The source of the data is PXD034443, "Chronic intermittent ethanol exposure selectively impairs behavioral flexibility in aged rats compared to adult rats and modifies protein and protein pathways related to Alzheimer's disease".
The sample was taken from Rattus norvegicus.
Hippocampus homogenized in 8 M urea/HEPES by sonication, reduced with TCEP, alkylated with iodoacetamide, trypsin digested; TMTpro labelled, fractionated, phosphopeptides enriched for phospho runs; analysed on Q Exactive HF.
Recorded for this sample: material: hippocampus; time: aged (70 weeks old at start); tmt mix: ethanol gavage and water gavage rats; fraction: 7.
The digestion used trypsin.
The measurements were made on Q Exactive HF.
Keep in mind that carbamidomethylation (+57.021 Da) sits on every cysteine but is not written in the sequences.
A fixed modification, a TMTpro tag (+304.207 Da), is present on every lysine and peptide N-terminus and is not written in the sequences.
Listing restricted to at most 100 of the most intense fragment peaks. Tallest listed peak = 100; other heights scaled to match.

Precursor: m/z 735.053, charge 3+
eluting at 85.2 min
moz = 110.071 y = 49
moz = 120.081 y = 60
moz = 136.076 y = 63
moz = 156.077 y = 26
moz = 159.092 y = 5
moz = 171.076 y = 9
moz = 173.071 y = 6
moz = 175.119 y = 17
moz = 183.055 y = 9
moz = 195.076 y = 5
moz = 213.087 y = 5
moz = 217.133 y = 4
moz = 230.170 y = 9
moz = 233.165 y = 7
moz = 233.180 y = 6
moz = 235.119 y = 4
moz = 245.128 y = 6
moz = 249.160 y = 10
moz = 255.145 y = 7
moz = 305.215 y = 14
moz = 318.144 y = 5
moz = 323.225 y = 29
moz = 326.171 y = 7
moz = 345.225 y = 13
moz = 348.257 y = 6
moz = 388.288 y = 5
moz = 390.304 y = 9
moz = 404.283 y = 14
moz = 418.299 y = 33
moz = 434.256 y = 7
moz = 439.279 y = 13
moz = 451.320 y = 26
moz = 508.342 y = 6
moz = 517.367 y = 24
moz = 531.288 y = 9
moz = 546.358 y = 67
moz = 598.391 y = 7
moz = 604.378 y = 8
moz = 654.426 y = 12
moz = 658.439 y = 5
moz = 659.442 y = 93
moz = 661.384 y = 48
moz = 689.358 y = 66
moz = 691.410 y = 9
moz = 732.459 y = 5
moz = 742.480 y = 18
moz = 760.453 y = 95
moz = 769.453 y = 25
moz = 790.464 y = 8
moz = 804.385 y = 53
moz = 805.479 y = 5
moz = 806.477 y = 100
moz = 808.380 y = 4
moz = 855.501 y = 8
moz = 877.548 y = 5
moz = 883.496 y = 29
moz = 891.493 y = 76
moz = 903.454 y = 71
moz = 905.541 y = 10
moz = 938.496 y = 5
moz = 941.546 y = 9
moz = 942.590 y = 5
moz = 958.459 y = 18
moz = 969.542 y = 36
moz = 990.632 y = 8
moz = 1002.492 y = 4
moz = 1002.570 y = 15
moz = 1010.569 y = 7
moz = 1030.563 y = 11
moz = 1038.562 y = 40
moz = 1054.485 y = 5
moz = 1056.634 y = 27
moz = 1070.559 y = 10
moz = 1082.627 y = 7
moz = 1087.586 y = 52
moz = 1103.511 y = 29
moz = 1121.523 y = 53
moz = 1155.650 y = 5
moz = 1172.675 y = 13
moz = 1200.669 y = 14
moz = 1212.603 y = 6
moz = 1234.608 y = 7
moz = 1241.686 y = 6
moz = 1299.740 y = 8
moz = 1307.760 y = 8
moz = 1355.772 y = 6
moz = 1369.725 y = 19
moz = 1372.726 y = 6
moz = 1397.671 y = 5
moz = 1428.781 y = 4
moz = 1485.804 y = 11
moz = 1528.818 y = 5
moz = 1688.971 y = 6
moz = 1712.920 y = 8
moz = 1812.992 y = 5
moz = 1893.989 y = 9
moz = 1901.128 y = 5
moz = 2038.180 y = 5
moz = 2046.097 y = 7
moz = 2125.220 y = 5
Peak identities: 175.119 y1 +R, 345.225 y3 +GL, 531.288 y5 +GE, 689.358 y7 +GT, 804.385 y8 +D, 903.454 y9 +V, 1121.523 y10 +W[Dioxidation], 1234.608 y11 +I, 1397.671 y12 +Y, 418.299 b1 +I, 546.358 b2 +Q, 659.442 b3 +L, 806.477 b4 +M[Oxidation], 969.542 b5 +Y, 1082.627 b6 +I, 1103.511 y10-H2O, 742.480 b4-CH4SO, 905.541 b5-CH4SO, 390.304 a1, 941.546 a5, 136.076 Imm-Y, 159.092 Imm-W, 305.215 intact tag
Peptide call: IQLM[Oxidation]YIW[Dioxidation]VDGTGEGLR [0.90]
Modifications: oxidation on M4 and dioxidation on W7 | Explained intensity: 42% | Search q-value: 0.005 | Measured neutral mass: 2202.137 Da | Stretches of unproven order: G10-T11, G12-E13, G14-L15